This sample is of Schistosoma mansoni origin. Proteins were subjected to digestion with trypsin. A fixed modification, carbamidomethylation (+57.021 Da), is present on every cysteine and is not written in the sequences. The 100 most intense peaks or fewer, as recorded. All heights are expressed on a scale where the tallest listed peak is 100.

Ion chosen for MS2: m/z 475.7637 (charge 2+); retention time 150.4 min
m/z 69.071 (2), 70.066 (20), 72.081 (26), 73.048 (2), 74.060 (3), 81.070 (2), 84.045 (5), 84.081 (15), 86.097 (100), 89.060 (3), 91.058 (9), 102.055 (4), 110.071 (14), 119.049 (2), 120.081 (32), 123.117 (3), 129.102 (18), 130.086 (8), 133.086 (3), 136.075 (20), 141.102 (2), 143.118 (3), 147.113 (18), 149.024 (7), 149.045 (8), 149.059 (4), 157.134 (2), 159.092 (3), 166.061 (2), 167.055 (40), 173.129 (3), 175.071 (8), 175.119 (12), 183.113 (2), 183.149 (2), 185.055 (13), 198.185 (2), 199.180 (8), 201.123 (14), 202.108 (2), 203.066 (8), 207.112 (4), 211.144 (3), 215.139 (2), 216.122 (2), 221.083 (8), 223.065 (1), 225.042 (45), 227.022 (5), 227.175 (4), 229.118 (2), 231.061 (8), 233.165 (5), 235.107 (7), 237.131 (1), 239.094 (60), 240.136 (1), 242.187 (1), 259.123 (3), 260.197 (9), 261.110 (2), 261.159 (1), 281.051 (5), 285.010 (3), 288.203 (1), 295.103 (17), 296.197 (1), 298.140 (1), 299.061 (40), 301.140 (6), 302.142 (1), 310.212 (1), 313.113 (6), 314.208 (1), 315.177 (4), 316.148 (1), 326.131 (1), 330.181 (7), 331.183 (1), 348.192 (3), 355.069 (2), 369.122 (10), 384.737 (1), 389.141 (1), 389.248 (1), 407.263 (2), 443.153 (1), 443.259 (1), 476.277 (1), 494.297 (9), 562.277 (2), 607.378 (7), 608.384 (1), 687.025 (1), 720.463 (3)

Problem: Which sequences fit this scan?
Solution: DDLLSFLK (high, 99%)

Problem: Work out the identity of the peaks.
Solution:
mz,ion
84.081,Imm-K-NH3
86.097,Imm-L/I
120.081,Imm-F
129.102,y1-H2O
130.086,y1-NH3
147.113,y1
203.066,a2
231.061,b2
242.187,y2-H2O
260.197,y2
296.197,int(LLS-H2O)
314.208,int(LLS)
316.148,a3
326.131,b3-H2O
330.181,int(LSF-H2O)
331.183,int(LSF-H2O) iso1
348.192,int(LSF)
407.263,y3
494.297,y4
607.378,y5
608.384,y5 iso1
720.463,y6